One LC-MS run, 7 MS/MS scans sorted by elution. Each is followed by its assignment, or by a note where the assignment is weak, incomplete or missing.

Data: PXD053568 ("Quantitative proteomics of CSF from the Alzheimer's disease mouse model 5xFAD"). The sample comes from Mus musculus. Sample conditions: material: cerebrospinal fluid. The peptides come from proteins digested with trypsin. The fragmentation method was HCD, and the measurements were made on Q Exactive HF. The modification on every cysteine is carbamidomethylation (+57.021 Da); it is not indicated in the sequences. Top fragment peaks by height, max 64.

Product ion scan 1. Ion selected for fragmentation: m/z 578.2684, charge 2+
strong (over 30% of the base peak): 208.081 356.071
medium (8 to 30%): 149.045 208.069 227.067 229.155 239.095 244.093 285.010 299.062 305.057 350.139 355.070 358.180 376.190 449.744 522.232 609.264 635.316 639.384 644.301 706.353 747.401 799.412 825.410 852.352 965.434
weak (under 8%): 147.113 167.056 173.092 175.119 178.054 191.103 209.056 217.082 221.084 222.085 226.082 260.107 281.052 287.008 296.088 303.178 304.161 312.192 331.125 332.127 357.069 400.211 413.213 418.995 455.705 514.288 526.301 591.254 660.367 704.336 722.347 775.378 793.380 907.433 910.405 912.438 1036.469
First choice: DQSPASHEIAT (almost certain)
Precursor mass error: +1.6 ppm
Residues whose order the peaks leave open: D1-Q2, P4-E8
Marked peaks: {"y2": 191.10, "y8": 825.41, "y8++": 413.21, "y9": 912.44, "b2": 244.09, "b3": 331.13, "b8": 852.35, "b9": 965.43, "b10": 1036.47, "y2-H2O": 173.09, "b2-H2O": 226.08, "b2-NH3": 227.07}

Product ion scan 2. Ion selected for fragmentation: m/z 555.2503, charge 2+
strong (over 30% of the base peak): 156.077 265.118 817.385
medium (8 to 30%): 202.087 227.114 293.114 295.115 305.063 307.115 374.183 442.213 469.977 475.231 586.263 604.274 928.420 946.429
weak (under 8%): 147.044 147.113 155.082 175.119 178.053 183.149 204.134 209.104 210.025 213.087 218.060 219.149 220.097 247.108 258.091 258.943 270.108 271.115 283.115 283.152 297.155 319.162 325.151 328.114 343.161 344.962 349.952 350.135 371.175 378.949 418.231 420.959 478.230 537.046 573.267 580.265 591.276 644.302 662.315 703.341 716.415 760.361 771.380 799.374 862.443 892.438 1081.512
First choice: YEGGVETFAH (almost certain)
Precursor mass error: +3.2 ppm
Residues whose order the peaks leave open: none
Marked peaks: {"y1": 156.08, "y2": 227.11, "y3": 374.18, "y4": 475.23, "y5": 604.27, "y6": 703.34, "y7": 760.36, "y8": 817.39, "y9": 946.43, "b2": 293.11, "b3": 350.14, "y2-H2O": 209.10, "y5-H2O": 586.26, "y8-H2O": 799.37, "y9-H2O": 928.42, "a2": 265.12, "int. EGGV": 343.16}

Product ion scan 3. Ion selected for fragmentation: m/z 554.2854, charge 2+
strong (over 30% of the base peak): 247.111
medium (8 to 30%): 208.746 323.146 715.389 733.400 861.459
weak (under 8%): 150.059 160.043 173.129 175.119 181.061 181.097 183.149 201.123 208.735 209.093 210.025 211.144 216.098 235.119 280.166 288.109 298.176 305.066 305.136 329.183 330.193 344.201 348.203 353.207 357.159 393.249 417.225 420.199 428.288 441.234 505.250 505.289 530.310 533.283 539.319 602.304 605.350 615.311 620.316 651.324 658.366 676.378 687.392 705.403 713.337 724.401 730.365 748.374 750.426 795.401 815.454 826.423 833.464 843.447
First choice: GQHPLSIQPM (almost certain)
Precursor mass error: +1.8 ppm
Residues whose order the peaks leave open: G1-H3
Marked peaks: {"y1": 150.06, "y2": 247.11, "b3": 323.15, "b4": 420.20, "b5": 533.28, "b6": 620.32, "b7": 733.40, "b8": 861.46, "y3-H2O": 357.16, "b3-H2O": 305.14, "b6-H2O": 602.30, "b7-H2O": 715.39, "b8-H2O": 843.45, "a5": 505.29, "a7": 705.40, "a8": 833.46, "int. LS-CO": 173.13, "int. PL-CO": 183.15, "int. LS": 201.12, "int. PL": 211.14, "int. HP": 235.12, "int. PLS-H2O": 280.17, "int. PLS": 298.18, "int. SIQ": 329.18, "int. HPL": 348.20, "int. PLSIQ": 539.32}

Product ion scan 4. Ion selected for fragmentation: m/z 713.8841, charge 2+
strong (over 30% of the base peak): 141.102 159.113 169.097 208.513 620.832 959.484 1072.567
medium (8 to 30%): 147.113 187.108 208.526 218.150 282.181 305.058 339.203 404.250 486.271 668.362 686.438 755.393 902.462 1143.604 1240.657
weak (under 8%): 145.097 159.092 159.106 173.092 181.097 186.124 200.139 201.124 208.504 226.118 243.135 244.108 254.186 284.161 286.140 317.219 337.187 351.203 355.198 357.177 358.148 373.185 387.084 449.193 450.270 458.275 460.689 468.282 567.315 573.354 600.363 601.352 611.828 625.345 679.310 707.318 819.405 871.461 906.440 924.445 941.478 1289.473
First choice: SVPALGFSTYSVAK (almost certain)
Precursor mass error: +2.3 ppm
Residues whose order the peaks leave open: S1-V2
Marked peaks: {"y1": 147.11, "y2": 218.15, "y3": 317.22, "y4": 404.25, "y5": 567.32, "y6": 668.36, "y7": 755.39, "y8": 902.46, "y9": 959.48, "y10": 1072.57, "y11": 1143.60, "y12": 1240.66, "y12++": 620.83, "b2": 187.11, "b3": 284.16, "b4": 355.20, "b5": 468.28, "y2-H2O": 200.14, "y2-NH3": 201.12, "y9-H2O": 941.48, "y12-H2O++": 611.83, "b2-H2O": 169.10, "b4-H2O": 337.19, "b5-H2O": 450.27, "a2": 159.11, "int. PAL": 282.18, "int. PALG": 339.20, "int. PALGF": 486.27}

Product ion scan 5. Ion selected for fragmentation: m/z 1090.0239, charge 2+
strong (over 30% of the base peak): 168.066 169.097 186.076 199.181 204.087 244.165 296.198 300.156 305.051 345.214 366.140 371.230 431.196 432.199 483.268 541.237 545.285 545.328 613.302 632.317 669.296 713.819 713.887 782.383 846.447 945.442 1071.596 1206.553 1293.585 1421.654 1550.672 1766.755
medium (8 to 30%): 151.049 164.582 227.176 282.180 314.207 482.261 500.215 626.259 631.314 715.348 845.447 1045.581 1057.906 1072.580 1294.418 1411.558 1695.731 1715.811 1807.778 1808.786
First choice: LISVDTEQSNFYLQN[Ammonia-loss]GPDR (more likely than not)
Marked peaks: {"y5": 541.24, "y6": 669.30, "y7": 782.38, "y8": 945.44, "y10": 1206.55, "y11": 1293.59, "y12": 1421.65, "y13": 1550.67, "y15": 1766.76, "b2": 227.18, "b3": 314.21, "b3-H2O": 296.20, "a2": 199.18}

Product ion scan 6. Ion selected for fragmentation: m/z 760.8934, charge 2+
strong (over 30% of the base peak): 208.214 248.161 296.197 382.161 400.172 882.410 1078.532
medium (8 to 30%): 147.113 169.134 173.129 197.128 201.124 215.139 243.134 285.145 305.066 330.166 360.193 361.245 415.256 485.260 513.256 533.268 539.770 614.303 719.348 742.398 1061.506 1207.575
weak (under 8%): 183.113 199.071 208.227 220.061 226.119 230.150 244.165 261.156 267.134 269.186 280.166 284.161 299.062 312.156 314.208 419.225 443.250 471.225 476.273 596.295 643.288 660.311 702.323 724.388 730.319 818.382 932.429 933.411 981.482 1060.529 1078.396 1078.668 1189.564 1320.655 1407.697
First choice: LSLEPVYWNSANK (almost certain)
Precursor mass error: +3.4 ppm
Residues whose order the peaks leave open: S10-A11
Marked peaks: {"y1": 147.11, "y2": 261.16, "y4": 419.23, "y5": 533.27, "y6": 719.35, "y7": 882.41, "y8": 981.48, "y9": 1078.53, "y9++": 539.77, "y10": 1207.58, "y11": 1320.66, "y12": 1407.70, "b2": 201.12, "b3": 314.21, "b4": 443.25, "y6-NH3": 702.32, "y9-H2O": 1060.53, "y9-NH3": 1061.51, "y10-H2O": 1189.56, "b2-H2O": 183.11, "b3-H2O": 296.20, "a2": 173.13, "a4": 415.26, "int. PV-CO": 169.13, "int. PV": 197.13, "int. LE-CO": 215.14, "int. LE": 243.13, "int. SLE-H2O": 312.16, "int. SLE": 330.17, "int. PVY": 360.19, "int. PVYWN": 660.31}

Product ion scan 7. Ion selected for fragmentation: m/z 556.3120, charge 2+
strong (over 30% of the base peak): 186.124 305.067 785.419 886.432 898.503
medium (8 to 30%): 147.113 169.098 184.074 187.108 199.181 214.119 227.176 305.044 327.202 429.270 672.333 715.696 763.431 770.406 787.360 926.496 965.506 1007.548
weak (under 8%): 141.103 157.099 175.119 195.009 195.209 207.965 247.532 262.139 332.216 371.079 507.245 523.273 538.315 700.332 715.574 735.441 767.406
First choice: NVLLFLQDK and a sodium ion in place of a proton (+21.982 Da), position not fixed by the fragments (highly likely)
Marked peaks: {"y1": 147.11, "y5": 672.33, "y6": 785.42, "y7": 898.50, "b2": 214.12, "b3": 327.20, "b8": 965.51, "y6-H2O": 767.41, "a2": 186.12, "int. LL-CO": 199.18, "int. LL": 227.18}